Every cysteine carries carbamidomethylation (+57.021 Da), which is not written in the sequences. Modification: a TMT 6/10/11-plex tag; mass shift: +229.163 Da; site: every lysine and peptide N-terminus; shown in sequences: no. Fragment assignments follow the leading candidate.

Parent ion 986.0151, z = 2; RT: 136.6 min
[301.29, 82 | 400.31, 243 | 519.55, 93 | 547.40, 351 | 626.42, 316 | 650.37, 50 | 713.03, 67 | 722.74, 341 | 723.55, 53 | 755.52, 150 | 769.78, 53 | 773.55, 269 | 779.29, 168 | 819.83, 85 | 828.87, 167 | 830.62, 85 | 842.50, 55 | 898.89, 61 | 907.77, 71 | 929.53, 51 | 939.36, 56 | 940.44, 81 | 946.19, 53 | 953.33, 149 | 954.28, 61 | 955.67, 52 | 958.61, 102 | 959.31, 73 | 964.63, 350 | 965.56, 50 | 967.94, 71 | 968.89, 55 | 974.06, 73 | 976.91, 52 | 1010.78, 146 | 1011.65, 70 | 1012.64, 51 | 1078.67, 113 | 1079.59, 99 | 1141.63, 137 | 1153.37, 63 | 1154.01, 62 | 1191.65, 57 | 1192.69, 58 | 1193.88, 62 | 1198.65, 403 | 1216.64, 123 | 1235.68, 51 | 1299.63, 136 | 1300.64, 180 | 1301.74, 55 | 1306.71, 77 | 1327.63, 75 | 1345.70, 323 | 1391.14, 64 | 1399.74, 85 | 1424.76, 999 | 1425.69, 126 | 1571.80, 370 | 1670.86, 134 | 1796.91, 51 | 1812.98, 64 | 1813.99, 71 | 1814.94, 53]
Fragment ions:
mz,ion
626.42,y5
1141.63,y9
1198.65,y10 +G
1424.76,y12 +PE
713.03,y12++
1571.80,y13 +F
1670.86,y14 +V
301.29,b1 +A
400.31,b2 +V
547.40,b3 +F
773.55,b5 +PE
830.62,b6 +G
1216.64,b9 +PCE
1345.70,b10 +E
1796.91,b14
519.55,a3
755.52,y6 or b5-H2O
1425.69,y12 M+1
Candidate sequences:
- AVFPEGPCEEPLQLR	0.99
Modified residues: only the fixed ones
Calculated monoisotopic mass: 1970.0134 Da
Mass error: +1.1 ppm
Explained intensity: 51%
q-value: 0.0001
Protein: Arf-GAP with Rho-GAP domain, ANK repeat and PH domain-containing protein 1 (ARAP1, Q96P48)
Residues: 893-907
Neutral mass: 1970.016 Da
Order taken from the database: P4-E5, P7-E9, P11-L14

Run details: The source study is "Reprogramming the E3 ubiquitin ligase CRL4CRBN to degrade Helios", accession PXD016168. Species sampled: Homo sapiens. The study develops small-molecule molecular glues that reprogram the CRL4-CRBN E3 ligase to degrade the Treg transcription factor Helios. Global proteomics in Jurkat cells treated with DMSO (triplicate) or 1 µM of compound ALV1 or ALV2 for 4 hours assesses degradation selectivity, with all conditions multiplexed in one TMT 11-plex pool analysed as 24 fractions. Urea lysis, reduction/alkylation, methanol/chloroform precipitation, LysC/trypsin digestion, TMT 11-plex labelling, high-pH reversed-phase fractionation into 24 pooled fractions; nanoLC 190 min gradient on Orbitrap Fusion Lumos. Conditions of this sample: run type: fraction series; strain: Jurkat; material: cells; health: T-cell acute lymphoblastic leukemia cell line; time: 4 hours; tmt channels: vehicle (DMSO) x3, ALV1 1 µM, ALV2 1 µM; fraction: 11. Proteins were proteolysed with trypsin. The spectra come from Orbitrap Fusion Lumos, and fragmentation was by CID. MS2 resolution: low (0.5 m/z tolerance).